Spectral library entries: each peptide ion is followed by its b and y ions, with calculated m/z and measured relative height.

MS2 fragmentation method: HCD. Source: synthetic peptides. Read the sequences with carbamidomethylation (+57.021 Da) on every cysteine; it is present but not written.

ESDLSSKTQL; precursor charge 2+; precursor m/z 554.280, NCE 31
(132.102, 220) = y1
(217.082, 80) = b2
(260.160, 50) = y2
(332.109, 330) = b3
(361.208, 90) = y3
(489.303, 150) = y4
(576.335, 380) = y5
(663.367, 999) = y6
(776.451, 140) = y7
(848.400, 70) = b8
(891.478, 210) = y8

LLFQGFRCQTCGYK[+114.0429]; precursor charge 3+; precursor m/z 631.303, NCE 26
(227.175, 370) = b2
(261.156, 340) = y1
(374.244, 40) = b3
(424.219, 80) = y2
(481.241, 90) = y3
(502.302, 10) = b4
(593.758, 30) = y8++
(626.319, 10) = b10++
(641.271, 70) = y4
(667.292, 110) = y9++
(695.803, 340) = y10++
(734.845, 20) = b12++
(742.319, 70) = y5
(759.832, 230) = y11++
(833.367, 999) = y12++
(889.909, 210) = y13++
(1030.408, 10) = y7
(1186.509, 20) = y8
(1390.599, 30) = y10

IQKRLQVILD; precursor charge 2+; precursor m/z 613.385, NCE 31
(242.150, 180) = b2
(247.129, 340) = y2
(360.213, 60) = y3
(370.245, 20) = b3
(384.248, 70) = b6++
(433.782, 450) = b7++
(490.324, 999) = b8++
(526.346, 30) = b4
(546.866, 280) = b9++
(556.843, 70) = y9++
(639.430, 50) = b5
(767.489, 140) = b6
(866.557, 280) = b7
(979.641, 350) = b8
(984.620, 100) = y8

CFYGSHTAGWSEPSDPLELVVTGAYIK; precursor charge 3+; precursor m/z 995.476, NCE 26
(147.113, 125) = y1
(308.106, 125) = b2
(423.260, 50) = y3
(471.170, 50) = b3
(551.319, 275) = y5
(584.237, 25) = b10++
(627.753, 50) = b11++
(651.887, 425) = y12++
(652.366, 524) = y6
(692.275, 50) = b12++
(751.435, 699) = y7
(752.282, 50) = b6
(801.443, 999) = y15++
(841.831, 125) = b15++
(850.503, 624) = y8
(865.964, 50) = y16++
(890.357, 100) = b16++
(924.367, 125) = b8
(946.899, 25) = b17++
(963.587, 524) = y9
(981.388, 125) = b9
(1011.420, 275) = b18++
(1067.962, 200) = b19++
(1092.630, 450) = y10
(1117.497, 50) = b20++
(1167.468, 275) = b10
(1205.714, 50) = y11
(1254.500, 175) = b11
(1257.629, 50) = y24++
(1302.767, 674) = y12
(1383.542, 799) = b12
(1417.794, 100) = y13
(1504.826, 125) = y14
(1601.879, 275) = y15
(1682.654, 325) = b15

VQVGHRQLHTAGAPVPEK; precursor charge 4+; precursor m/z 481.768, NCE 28
(147.113, 315) = y1
(187.108, 22) = y3++
(228.134, 250) = b2
(276.155, 76) = y2
(285.168, 239) = y5++
(373.208, 999) = y3
(386.216, 119) = b10+++
(428.902, 228) = b12+++
(452.581, 109) = b13+++
(528.297, 141) = b9++
(533.290, 163) = y15+++
(560.311, 456) = y11++
(566.313, 727) = y16+++
(569.329, 239) = y5
(608.999, 500) = y17+++
(642.850, 315) = b12++
(678.368, 869) = b13++
(697.388, 228) = y7
(726.895, 109) = b14++
(768.425, 141) = y8
(776.429, 98) = b15++
(869.473, 98) = y9

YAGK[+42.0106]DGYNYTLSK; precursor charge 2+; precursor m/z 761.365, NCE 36
(147.113, 290) = y1
(234.145, 999) = y2
(235.108, 789) = b2
(292.129, 120) = b3
(347.229, 539) = y3
(448.277, 699) = y4
(462.235, 80) = b4
(577.262, 60) = b5
(611.340, 370) = y5
(615.804, 20) = y10++
(634.283, 40) = b6
(725.383, 370) = y6
(797.346, 20) = b7
(888.446, 120) = y7
(911.389, 60) = b8
(945.468, 539) = y8
(1060.495, 719) = y9
(1230.600, 50) = y10
(1287.622, 180) = y11
(1358.659, 60) = y12

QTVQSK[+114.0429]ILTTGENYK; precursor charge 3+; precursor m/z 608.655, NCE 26
(147.113, 80) = y1
(230.114, 60) = b2
(310.176, 30) = y2
(329.182, 80) = b3
(356.169, 20) = y6++
(406.693, 40) = y7++
(424.219, 80) = y3
(450.251, 50) = b7++
(457.241, 30) = b4
(463.235, 60) = y8++
(506.793, 40) = b8++
(557.317, 40) = b9++
(610.283, 300) = y5
(640.846, 50) = y10++
(684.362, 70) = y11++
(711.331, 519) = y6
(748.391, 70) = y12++
(786.410, 80) = b6
(797.925, 80) = y13++
(812.378, 999) = y7
(848.449, 40) = y14++
(899.495, 80) = b7
(925.463, 539) = y8
(1038.547, 120) = y9

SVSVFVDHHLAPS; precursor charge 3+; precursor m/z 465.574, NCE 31
(106.050, 30) = y1
(187.108, 350) = b2
(203.103, 999) = y2
(274.140, 120) = y3
(504.749, 30) = b9++
(511.756, 40) = y9++
(524.283, 20) = y5
(561.291, 20) = y10++
(604.807, 30) = y11++
(661.342, 20) = y6
(776.369, 30) = y7
(875.437, 30) = y8
(1008.490, 30) = b9
(1022.505, 50) = y9

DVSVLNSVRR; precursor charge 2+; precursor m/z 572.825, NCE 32
(175.119, 260) = y1
(215.103, 150) = b2
(302.135, 160) = b3
(316.185, 20) = y5++
(331.220, 20) = y2
(372.727, 50) = y6++
(401.203, 50) = b4
(422.262, 70) = y7++
(430.288, 10) = y3
(465.778, 230) = y8++
(514.287, 20) = b5
(515.312, 999) = y9++
(517.320, 30) = y4
(631.363, 90) = y5
(744.448, 120) = y6
(843.516, 20) = y7
(930.548, 90) = y8
(970.532, 140) = b9

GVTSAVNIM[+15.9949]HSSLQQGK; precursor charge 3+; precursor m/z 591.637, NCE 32
(147.113, 230) = y1
(157.097, 999) = b2
(204.134, 500) = y2
(258.145, 470) = b3
(332.193, 390) = y3
(345.177, 40) = b4
(416.214, 80) = b5
(442.733, 140) = y8++
(460.251, 210) = y4
(513.755, 20) = b10++
(515.282, 40) = b6
(516.251, 250) = y9++
(572.793, 250) = y10++
(629.814, 849) = y11++
(660.367, 280) = y6
(679.348, 979) = y12++
(714.867, 889) = y13++
(721.359, 20) = b14++
(747.400, 569) = y7
(758.383, 919) = y14++
(808.907, 879) = y15++
(813.899, 30) = b16++
(884.458, 579) = y8
(1026.504, 50) = b10
(1031.494, 320) = y9
(1144.578, 80) = y10
(1258.621, 160) = y11
(1313.652, 30) = b13
(1357.689, 20) = y12